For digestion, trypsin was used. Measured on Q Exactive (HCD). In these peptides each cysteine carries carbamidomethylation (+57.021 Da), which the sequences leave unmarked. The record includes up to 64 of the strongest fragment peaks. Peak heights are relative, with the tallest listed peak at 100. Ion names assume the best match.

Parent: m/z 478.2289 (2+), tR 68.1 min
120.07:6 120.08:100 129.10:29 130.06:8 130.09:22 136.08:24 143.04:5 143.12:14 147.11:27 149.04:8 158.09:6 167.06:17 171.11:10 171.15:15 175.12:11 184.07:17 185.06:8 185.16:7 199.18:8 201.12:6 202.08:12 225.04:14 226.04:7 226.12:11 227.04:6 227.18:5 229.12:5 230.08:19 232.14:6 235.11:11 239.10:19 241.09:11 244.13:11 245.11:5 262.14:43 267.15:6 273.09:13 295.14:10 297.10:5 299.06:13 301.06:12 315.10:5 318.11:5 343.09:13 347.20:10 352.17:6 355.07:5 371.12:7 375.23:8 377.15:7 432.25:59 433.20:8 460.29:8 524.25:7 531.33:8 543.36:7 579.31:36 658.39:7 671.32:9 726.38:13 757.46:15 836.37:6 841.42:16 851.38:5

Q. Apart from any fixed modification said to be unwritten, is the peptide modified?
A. Modifications to report: none.

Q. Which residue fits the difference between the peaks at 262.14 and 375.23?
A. Difference 113.09, in line with leucine or isoleucine (L/I) (residue mass 113.08).

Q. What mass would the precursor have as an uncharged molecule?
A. First m/z − 1.00728, then × 2: 954.443 Da.

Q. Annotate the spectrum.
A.
120.08  immonium F
432.25  y4
262.14  y2
579.31  y5
129.10  y1-H2O
147.11  y1
130.09  y1-NH3
230.08  b2
841.42  y7
143.12  internal GI-CO
726.38  y6
202.08  a2
244.13  y2-H2O
171.11  internal GI
295.14  internal FF
375.23  y3
377.15  b3
201.12  internal ID-CO
267.15  internal FF-CO
352.17  internal FFG
229.12  internal ID
245.11  y2-NH3

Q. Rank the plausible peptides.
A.
1. NDFFGIDK | 0.99

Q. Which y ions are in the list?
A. y1, y2, y3, y4, y5, y6 and y7.

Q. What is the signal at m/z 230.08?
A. m/z 230.08 is labelled b2, which refers to the first 2 residues (ND), charge 1+.

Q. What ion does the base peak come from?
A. The ion at m/z 120.08 is immonium F, corresponding to the immonium ion of phenylalanine.